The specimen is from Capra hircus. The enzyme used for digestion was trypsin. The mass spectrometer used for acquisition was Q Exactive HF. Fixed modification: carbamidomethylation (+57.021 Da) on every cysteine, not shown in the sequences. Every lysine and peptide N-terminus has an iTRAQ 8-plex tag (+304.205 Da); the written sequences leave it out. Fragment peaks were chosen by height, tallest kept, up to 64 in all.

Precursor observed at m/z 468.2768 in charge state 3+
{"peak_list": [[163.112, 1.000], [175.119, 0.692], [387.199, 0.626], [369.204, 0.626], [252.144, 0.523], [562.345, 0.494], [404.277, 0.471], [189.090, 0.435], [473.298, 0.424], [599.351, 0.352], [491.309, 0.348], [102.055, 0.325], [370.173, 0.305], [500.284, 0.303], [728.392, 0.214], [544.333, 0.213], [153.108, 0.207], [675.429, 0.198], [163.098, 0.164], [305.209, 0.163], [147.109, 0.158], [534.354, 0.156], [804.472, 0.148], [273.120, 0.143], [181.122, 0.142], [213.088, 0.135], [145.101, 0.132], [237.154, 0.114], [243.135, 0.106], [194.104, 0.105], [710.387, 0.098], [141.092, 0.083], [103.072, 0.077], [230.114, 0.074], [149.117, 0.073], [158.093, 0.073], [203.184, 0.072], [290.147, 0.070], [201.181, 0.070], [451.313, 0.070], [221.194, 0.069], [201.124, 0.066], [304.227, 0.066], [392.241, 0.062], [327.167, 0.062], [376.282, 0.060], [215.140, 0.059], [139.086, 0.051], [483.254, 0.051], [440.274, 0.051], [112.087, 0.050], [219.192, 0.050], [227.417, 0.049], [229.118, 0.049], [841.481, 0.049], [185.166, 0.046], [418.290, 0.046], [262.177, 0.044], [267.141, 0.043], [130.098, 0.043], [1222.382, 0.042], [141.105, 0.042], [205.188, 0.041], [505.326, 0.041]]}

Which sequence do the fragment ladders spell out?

Neutral precursor mass: 1401.809 Da, from m/z 468.2768 at charge 3+.

The y-ion series, read from the C-terminus, with a start of 19.018 (water plus a proton):
y1 175.119: +156.101 = R
y2 290.147: +115.028 = D
y3 387.199: +97.052 = P
y4 500.284: +113.085 = L/I
y5 599.351: +99.067 = V
y6 728.392: +129.041 = E
y7 841.481: +113.089 = L/I
Last y ion to MH+: 561.33 = a gap, perhaps A + W, or R + T, after taking off the terminal +304.21

Reading the b ions from the N-terminus, with a proton (1.007) as the start:
b1 404.277: +403.270 = V with the terminal +304.21
b2 491.309: +87.032 = S
b3 562.345: +71.036 = A
b4 675.429: +113.084 = L/I
b5 804.472: +129.043 = E

Matched peptide: VSALEVLPDR. Calculated mass: 1401.813 Da. The ladders do not distinguish L from I.

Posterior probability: 99%
Ion assignments: 175.119 [y1] | 387.199 [y3] | 562.345 [b3] | 404.277 [b1] | 473.298 [b2-H2O] | 599.351 [y5] | 491.309 [b2] | 102.055 [imm(E)] | 370.173 [y3-NH3] | 500.284 [y4] | 728.392 [y6] | 544.333 [b3-H2O] | 675.429 [b4] | 534.354 [a3] | 804.472 [b5] | 273.120 [y2-NH3] | 213.088 [int(PD)] | 243.135 [int(LE)] | 194.104 [y3++] | 710.387 [y6-H2O] | 158.093 [y1-NH3] | 290.147 [y2] | 201.124 [int(EV-CO)] | 376.282 [a1] | 215.140 [int(LE-CO)] | 483.254 [y4-NH3] | 112.087 [imm(R-NH3)] | 229.118 [int(EV)] | 841.481 [y7]